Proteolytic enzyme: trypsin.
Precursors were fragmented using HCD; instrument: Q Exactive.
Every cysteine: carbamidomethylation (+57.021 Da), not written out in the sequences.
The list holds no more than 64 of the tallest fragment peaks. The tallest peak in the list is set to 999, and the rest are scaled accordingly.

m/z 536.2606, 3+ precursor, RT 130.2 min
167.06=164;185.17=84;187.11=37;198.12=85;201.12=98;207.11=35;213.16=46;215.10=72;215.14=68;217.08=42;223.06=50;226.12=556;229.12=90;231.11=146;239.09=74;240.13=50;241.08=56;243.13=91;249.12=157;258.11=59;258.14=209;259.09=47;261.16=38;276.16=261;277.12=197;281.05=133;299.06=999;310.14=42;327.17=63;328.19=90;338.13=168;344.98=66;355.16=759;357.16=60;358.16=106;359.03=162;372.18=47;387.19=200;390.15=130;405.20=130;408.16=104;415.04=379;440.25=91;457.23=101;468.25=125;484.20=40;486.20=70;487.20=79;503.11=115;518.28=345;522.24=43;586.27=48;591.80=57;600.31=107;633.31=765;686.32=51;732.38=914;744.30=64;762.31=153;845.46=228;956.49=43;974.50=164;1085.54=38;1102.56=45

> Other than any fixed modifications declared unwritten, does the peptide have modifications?
No.

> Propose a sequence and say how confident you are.
EFMPQEIVDLEEK (very high, 99%)

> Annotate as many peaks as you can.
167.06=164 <n/a>;185.17=84 <internal IV-CO>;187.11=37 <internal VD-CO>;198.12=85 <internal PQ-CO>;201.12=98 <internal DL-CO>;207.11=35 <n/a>;213.16=46 <internal IV>;215.10=72 <internal VD>;215.14=68 <internal EI-CO>;217.08=42 <n/a>;223.06=50 <n/a>;226.12=556 <internal PQ>;229.12=90 <internal DL>;231.11=146 <n/a>;239.09=74 <n/a>;240.13=50 <n/a>;241.08=56 <internal EE-H2O>;243.13=91 <internal EI>;249.12=157 <a2>;258.11=59 <internal QE>;258.14=209 <y2-H2O>;259.09=47 <internal EE>;261.16=38 <n/a>;276.16=261 <y2>;277.12=197 <b2>;281.05=133 <n/a>;299.06=999 <n/a>;310.14=42 <n/a>;327.17=63 <n/a>;328.19=90 <internal IVD>;338.13=168 <n/a>;344.98=66 <n/a>;355.16=759 <internal PQE>;357.16=60 <internal MPQ>;358.16=106 <internal DLE>;359.03=162 <n/a>;372.18=47 <n/a>;387.19=200 <y3-H2O>;390.15=130 <b3-H2O>;405.20=130 <y3>;408.16=104 <b3>;415.04=379 <n/a>;440.25=91 <n/a>;457.23=101 <internal EIVD>;468.25=125 <internal PQEI>;484.20=40 <n/a>;486.20=70 <internal MPQE>;487.20=79 <b4-H2O>;503.11=115 <n/a>;518.28=345 <y4>;522.24=43 <n/a>;586.27=48 <n/a>;591.80=57 <y10-NH3++>;600.31=107 <y10++>;633.31=765 <y5>;686.32=51 <n/a>;732.38=914 <y6>;744.30=64 <b6-H2O>;762.31=153 <b6>;845.46=228 <y7>;956.49=43 <y8-H2O>;974.50=164 <y8>;1085.54=38 <y9-NH3>;1102.56=45 <y9>

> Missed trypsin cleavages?
Missed sites: 0.